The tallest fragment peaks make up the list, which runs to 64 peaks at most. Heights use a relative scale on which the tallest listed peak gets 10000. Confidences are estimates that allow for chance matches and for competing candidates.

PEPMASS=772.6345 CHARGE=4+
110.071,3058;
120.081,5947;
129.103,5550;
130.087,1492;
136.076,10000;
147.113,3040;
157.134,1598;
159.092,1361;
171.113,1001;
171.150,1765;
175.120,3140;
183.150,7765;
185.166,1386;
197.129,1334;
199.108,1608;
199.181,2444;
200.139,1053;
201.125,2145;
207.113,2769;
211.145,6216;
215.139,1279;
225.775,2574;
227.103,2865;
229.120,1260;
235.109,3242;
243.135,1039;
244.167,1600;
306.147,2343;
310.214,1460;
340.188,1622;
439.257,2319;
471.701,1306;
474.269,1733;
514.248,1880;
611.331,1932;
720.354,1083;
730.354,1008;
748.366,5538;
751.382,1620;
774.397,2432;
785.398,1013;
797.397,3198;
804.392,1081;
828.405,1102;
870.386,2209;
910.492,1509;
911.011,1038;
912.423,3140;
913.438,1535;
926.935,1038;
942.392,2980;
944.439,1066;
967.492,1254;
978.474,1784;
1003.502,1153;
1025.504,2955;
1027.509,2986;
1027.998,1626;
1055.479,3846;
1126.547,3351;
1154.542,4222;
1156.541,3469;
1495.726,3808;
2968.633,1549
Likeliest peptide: YAAISQDNGLVPIVEPEIMLDGEHGIER with a sodium ion in place of a proton (+21.982 Da) (unlocalised) - possible, 40%
Assignments: 110.071 = immonium H, 136.076 = immonium Y, 171.113 = int GL, 175.120 = y_1, 183.150 = int PI-CO, 197.129 = int VP, 199.108 = int EP-CO, 201.125 = int IS, 207.113 = a_2, 211.145 = int PI, 215.139 = int EI-CO, 227.103 = int EP, 229.120 = int VE, 235.109 = b_2, 243.135 = int EI, 306.147 = b_3, 310.214 = int LVP, 340.188 = int PEI, 439.257 = int PIVE, 474.269 = y_4, 611.331 = y_5, 748.366 = y_13++, 797.397 = y_7, 912.423 = y_8, 942.392 = b_9, 967.492 = y_17++, 1025.504 = y_9, 1055.479 = b_10, 1126.547 = a_11, 1154.542 = b_11, 1156.541 = y_10, 1495.726 = y_13

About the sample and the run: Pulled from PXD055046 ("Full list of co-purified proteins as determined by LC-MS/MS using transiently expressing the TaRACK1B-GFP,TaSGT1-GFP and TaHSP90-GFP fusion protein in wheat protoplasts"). The origin of the sample is Triticum aestivum. Proteins were proteolysed with trypsin. Fragmentation was done with HCD.